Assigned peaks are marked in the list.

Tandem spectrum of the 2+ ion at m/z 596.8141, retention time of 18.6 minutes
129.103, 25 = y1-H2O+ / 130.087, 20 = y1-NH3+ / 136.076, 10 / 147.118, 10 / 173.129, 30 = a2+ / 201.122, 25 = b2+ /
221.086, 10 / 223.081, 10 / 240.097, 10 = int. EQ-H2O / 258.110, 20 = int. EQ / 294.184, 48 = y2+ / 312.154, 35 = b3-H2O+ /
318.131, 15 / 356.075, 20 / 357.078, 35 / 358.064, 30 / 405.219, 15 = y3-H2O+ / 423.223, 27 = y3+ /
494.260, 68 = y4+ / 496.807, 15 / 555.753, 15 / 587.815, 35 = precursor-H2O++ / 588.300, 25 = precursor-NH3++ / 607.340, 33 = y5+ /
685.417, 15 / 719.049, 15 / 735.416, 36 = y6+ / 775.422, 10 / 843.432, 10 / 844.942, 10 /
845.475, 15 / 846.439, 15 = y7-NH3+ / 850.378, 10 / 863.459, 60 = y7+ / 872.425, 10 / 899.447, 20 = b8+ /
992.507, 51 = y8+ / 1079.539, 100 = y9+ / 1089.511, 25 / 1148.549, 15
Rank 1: LSEQQIAEFK
Confidence in the match: 0.99
Precursor error: +0.1 ppm; Intensity explained: 70%; Bond coverage: 8 of 9; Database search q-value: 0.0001

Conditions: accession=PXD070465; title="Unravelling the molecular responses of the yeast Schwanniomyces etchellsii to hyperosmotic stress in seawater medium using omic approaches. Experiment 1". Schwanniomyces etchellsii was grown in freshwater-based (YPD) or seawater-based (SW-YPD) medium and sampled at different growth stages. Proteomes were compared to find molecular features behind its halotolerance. The sample: organism: Schwanniomyces etchellsii; strain: CECT 11406; material: yeast cells. Protease: trypsin. Data were collected on TripleTOF 6600+.